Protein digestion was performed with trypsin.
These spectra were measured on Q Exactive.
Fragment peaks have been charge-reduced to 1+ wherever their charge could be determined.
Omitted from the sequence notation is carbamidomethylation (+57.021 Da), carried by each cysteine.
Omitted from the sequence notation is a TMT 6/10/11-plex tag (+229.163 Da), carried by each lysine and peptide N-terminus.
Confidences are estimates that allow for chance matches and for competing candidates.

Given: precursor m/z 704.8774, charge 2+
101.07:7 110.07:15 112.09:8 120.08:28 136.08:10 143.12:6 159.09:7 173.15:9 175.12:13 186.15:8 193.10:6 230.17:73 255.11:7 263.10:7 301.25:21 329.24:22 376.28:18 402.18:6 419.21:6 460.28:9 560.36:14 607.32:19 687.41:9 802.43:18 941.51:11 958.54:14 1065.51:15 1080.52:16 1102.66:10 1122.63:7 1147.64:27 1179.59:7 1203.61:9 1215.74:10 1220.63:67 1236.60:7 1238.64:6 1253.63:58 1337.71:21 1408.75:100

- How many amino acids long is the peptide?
  Peptide length = 10 residues.

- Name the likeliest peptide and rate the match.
    VMNLDRFDVA: very high, 99%

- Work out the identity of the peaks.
  607.32 y5, 1080.52 y9, 329.24 b1, 460.28 b2, 687.41 b4, 802.43 b5, 958.54 b6, 1220.63 b8, 941.51 b6-NH3, 1203.61 b8-NH3, 301.25 a1, 1408.75 parent, 419.21 DRF internal, 112.09 imm(R-NH3), 120.08 imm(F), 230.17 intact tag

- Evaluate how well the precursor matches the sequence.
  The mass error is +1.4 ppm, as the calculated m/z is 704.8764.

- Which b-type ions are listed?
  b1, b2, b4, b5, b6 and b8.

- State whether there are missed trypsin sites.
  The count is 1, after R6.

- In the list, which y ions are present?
  y5 and y9.